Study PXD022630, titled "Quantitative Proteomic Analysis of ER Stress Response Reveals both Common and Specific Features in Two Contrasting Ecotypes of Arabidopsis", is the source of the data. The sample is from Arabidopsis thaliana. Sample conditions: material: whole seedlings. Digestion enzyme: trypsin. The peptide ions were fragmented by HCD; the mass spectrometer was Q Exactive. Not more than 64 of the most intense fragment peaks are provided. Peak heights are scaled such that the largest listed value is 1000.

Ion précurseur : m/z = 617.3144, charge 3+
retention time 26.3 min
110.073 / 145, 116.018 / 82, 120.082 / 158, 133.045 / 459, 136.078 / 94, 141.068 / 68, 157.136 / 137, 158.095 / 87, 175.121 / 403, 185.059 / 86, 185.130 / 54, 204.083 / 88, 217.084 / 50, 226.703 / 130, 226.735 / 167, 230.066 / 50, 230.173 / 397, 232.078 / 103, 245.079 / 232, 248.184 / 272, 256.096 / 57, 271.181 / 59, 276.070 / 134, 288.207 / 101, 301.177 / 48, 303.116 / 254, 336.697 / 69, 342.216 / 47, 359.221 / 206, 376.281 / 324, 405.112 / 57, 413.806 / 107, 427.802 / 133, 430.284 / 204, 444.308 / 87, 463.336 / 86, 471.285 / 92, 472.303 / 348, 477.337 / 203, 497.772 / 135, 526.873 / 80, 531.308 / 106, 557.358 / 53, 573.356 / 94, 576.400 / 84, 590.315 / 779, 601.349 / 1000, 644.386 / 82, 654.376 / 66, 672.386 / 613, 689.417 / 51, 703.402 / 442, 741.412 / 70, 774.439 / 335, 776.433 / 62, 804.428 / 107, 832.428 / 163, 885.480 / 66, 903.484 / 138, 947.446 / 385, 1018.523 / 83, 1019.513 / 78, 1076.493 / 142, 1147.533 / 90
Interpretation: [TMT6plex]-EIEAC[Carbamidomethyl]DEAIC[Carbamidomethyl]AAIR (confidence 0.99)
Precursor mass error: +16.3 ppm | Matched intensity: 69% | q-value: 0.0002 | Protein match: SWI/SNF complex component SNF12 homolog (At5g14170, Q9FMT4) | Observed mass: 1848.921 Da | Residues the ladder does not order: C5-D6
Matched peaks:
601.349 → b3
590.315 → y5
672.386 → b4
133.045 → imm(C(cam))
703.402 → y6
175.121 → y1
230.173 → tag ion
947.446 → b6
472.303 → b2
774.439 → y7
303.116 → internal-C[Carbamidomethyl]AA
245.079 → internal-DE
359.221 → b1
430.284 → y4
1076.493 → b7
903.484 → y8
157.136 → internal-AI-CO
276.070 → internal-C[Carbamidomethyl]D
232.078 → internal-AC[Carbamidomethyl]
288.207 → y2
573.356 → a3
1147.533 → b8
204.083 → internal-AC[Carbamidomethyl]-CO
444.308 → a2
158.095 → y1-NH3
644.386 → a4
885.480 → y8-H2O
654.376 → b4-H2O
271.181 → y2-NH3
405.112 → internal-C[Carbamidomethyl]DE
185.130 → internal-AI
217.084 → internal-DE-CO
342.216 → y3-NH3